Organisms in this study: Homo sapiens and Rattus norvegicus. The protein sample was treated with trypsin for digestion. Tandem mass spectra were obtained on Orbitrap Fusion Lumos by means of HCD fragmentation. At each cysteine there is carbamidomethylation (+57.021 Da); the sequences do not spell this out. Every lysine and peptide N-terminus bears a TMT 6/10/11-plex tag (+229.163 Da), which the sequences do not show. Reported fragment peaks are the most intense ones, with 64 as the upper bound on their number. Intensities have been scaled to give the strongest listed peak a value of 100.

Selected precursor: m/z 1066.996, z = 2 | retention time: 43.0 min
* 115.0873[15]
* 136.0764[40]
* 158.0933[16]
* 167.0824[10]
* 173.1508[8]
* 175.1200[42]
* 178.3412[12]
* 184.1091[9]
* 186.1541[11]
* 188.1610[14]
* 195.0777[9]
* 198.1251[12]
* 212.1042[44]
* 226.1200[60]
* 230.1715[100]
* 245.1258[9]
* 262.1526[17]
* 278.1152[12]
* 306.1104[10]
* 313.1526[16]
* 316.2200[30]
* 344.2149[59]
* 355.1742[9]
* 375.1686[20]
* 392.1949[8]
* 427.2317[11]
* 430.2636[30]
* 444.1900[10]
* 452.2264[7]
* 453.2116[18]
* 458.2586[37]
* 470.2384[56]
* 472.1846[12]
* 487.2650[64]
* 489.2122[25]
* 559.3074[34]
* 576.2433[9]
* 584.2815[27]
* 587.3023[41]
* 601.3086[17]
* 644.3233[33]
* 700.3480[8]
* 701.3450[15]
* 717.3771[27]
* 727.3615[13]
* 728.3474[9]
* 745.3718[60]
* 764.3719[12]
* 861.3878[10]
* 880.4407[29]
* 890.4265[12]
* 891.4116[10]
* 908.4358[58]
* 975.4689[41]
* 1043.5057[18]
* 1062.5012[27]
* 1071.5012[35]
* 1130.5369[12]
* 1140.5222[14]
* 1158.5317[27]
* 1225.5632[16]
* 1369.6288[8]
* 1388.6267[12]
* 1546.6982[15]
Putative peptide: NNEGTYYSPNYNPQSR, probability 99%
Mods: only the fixed ones
Calculated monoisotopic mass: 2131.9762 Da
Cleavages seen: 13 of 15
Protein: Ceruloplasmin (CP, P00450)
Residues: 485-500
Organism: Homo sapiens
Order not shown by the fragments: P9-N10, P13-Q14
Labelled peaks: {"Y immonium": 136.0764, "y1-NH3": 158.0933, "y1": 175.1200, "internal-PN-CO": 184.1091, "internal-PQ-CO": 198.1251, "internal-PN": 212.1042, "internal-PQ": 226.1200, "tag ion": 230.1715, "y2-NH3": 245.1258, "y2": 262.1526, "internal-NY": 278.1152, "internal-PQS": 313.1526, "a1": 316.2200, "b1": 344.2149, "internal-PNY": 375.1686, "a2": 430.2636, "b2": 458.2586, "y4-NH3": 470.2384, "y4": 487.2650, "internal-PNYN": 489.2122, "a3": 559.3074, "y5-NH3": 584.2815, "b3": 587.3023, "y5": 601.3086, "b4": 644.3233, "a5": 717.3771, "b5-H2O": 727.3615, "b5-NH3": 728.3474, "b5": 745.3718, "y6": 764.3719, "y7-NH3": 861.3878, "a6": 880.4407, "b6-H2O": 890.4265, "b6-NH3": 891.4116, "b6": 908.4358, "y8": 975.4689, "a7": 1043.5057, "y9": 1062.5012, "b7": 1071.5012, "a8": 1130.5369, "b8-H2O": 1140.5222, "b8": 1158.5317, "y10": 1225.5632, "b10": 1369.6288, "y11": 1388.6267, "y13": 1546.6982}